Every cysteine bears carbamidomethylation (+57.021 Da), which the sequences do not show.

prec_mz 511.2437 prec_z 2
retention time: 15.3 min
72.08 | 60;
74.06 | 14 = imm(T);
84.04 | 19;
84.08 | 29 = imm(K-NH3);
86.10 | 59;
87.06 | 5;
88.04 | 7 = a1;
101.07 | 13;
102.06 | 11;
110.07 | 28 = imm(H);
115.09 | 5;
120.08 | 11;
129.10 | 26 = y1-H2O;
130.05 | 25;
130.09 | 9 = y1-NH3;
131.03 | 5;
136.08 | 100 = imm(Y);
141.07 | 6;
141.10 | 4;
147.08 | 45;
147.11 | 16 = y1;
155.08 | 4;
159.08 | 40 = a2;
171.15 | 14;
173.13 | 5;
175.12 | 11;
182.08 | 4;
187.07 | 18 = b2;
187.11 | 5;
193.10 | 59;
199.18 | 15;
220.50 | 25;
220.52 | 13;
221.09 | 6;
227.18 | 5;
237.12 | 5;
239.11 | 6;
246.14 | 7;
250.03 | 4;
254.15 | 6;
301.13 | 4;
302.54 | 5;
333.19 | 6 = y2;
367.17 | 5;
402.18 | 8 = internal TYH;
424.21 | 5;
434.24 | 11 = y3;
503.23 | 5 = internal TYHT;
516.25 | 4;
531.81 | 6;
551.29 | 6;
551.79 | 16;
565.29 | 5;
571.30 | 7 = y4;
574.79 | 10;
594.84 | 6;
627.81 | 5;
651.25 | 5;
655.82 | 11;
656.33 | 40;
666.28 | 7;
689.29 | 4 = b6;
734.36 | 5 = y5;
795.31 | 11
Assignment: DATYHTWK
Estimated confidence: very high, 99%
Modifications: none
Chemical formula: C47H64N12O14
Calculated mass: 1020.4665 Da
Precursor mass error: +6.2 ppm
Matched intensity: 35%
Bond coverage: 6 of 7
Protein: Uncharacterized protein (BN1205_033810, A0A125YIU6)
Organism: Toxoplasma gondii

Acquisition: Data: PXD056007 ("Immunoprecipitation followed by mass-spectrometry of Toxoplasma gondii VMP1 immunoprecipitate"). The origin of the sample is Toxoplasma gondii RH. Sample conditions: strain: RH TIR1; material: tachyzoites grown in human foreskin fibroblasts; genotype: VMP1 auxin-inducible degron, HA-tagged; treatment: no auxin (IAA); time: 48 h post-infection; extract: anti-HA immunoprecipitate. The digestion used trypsin. Fragmentation: HCD; instrument: Q Exactive HF.